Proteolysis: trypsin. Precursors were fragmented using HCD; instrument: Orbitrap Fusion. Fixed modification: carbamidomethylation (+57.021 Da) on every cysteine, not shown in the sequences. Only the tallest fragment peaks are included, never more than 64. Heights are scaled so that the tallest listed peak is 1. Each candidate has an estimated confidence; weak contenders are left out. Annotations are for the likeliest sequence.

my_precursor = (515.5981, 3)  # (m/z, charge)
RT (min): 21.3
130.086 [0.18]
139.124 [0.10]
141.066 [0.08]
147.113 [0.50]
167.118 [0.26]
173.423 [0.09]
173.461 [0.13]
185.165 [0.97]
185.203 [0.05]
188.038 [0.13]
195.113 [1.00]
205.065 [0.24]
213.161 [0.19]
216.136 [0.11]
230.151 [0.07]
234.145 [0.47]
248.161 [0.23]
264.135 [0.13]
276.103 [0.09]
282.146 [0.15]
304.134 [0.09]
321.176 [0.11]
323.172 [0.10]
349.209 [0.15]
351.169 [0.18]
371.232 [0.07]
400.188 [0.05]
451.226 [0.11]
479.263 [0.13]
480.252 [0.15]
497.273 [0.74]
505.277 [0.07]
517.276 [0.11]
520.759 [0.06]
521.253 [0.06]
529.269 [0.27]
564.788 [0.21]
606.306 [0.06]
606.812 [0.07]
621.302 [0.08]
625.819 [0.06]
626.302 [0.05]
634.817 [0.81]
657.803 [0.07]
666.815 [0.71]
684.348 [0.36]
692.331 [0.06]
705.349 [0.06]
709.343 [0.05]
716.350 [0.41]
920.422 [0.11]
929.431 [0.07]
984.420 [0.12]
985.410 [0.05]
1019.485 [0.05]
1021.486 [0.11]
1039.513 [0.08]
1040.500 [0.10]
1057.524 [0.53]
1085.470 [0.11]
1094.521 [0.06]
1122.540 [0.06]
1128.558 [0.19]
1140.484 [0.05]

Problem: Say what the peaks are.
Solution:
185.17,a_2
634.82,y_11-CH4SO++
666.82,y_11++
1057.52,y_8
147.11,y_1
716.35,y_12++
684.35,y_12-CH4SO++
529.27,y_8++
248.16,y_2
564.79,y_9++
1128.56,y_9
213.16,b_2
130.09,y_1-NH3
349.21,y_3
1040.50,y_8-NH3
276.10,int GM[+15.9949]A
304.13,int VGM[+15.9949]
1039.51,y_8-H2O
230.15,y_2-H2O
657.80,y_11-H2O++
520.76,y_8-NH3++

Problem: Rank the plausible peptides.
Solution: IVGM[+15.9949]APYRYETTK
Confidence: 99%

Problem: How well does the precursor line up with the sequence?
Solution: Calculation gives m/z 515.5974, hence an error of +1.3 ppm.